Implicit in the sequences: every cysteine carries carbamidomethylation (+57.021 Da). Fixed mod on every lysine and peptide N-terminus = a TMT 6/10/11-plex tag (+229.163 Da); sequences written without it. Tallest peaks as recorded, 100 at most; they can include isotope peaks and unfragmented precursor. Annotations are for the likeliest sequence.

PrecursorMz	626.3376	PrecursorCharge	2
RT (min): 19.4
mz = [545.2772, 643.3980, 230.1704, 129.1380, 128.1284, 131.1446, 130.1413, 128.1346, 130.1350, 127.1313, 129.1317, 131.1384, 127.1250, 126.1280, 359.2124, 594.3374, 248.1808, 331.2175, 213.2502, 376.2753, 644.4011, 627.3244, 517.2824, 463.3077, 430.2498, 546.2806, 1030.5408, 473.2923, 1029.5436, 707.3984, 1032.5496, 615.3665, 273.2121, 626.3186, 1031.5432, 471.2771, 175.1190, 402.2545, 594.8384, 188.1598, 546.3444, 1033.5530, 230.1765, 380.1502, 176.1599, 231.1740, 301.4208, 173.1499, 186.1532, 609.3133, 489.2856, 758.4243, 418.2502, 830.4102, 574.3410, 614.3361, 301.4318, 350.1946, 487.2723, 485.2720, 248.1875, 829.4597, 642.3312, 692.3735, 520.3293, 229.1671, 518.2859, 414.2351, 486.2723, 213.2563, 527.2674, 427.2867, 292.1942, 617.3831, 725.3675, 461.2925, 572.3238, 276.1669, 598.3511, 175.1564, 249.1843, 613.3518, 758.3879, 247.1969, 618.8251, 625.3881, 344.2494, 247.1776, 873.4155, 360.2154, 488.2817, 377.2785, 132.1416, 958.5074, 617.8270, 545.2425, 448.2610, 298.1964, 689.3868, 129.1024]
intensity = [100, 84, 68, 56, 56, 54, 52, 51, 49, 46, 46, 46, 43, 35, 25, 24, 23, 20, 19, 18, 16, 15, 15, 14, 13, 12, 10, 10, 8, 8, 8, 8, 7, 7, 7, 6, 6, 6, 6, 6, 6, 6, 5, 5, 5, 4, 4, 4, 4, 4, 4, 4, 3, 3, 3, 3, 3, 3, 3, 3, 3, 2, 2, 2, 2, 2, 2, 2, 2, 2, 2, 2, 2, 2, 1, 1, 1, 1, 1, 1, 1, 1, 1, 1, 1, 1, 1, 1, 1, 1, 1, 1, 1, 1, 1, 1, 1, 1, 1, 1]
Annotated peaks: 545.2772 -> b3 | 643.3980 -> y4-CH4SO | 230.1704 -> intact tag | 129.1380 -> reporter | 128.1284 -> reporter | 131.1446 -> reporter | 130.1413 -> reporter | 128.1346 -> reporter | 130.1350 -> reporter | 127.1313 -> reporter | 129.1317 -> reporter | 131.1384 -> reporter | 127.1250 -> reporter | 126.1280 -> reporter | 359.2124 -> b1 | 594.3374 -> precursor-CH4SO^2+ | 331.2175 -> a1 | 376.2753 -> y1 | 644.4011 -> y4-CH4SO 13C | 517.2824 -> a3 | 463.3077 -> y2 | 430.2498 -> b2 | 546.2806 -> b3 13C | 707.3984 -> y4 | 402.2545 -> a2 | 594.8384 -> precursor-CH4SO^2+ 13C | 546.3444 -> y3-CH4SO | 231.1740 -> intact tag 13C | 758.4243 -> y5-CH4SO | 614.3361 -> a4 | 829.4597 -> y6-CH4SO | 642.3312 -> b4 | 518.2859 -> a3 13C | 527.2674 -> b3-H2O | 725.3675 -> b5-CH4SO | 360.2154 -> b1 13C | 377.2785 -> y1 13C | 132.1416 -> reporter 13C | 617.8270 -> precursor-NH3^2+ | 689.3868 -> y4-H2O
Candidates:
#1 EADPM[Oxidation]SK 98%
Molecular formula: C47[13C]8H92N10[15N]2O18S
Mass error: +1.9 ppm
Explained intensity: 80%
Organism: Mus musculus
Measured neutral mass: 1250.661 Da
Order not shown by the fragments: none

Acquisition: The sample derives from Mus musculus. Recorded for this sample: run type: fraction series; material: hippocampus; time: 12 months of age; extract: RIPA-insoluble fraction (8 M urea, 2% SDS); tmt mix: wild type and N40K transgenic; fraction: 28. Proteolysis was carried out with trypsin. Spectra from Q Exactive HF, fragmentation method HCD.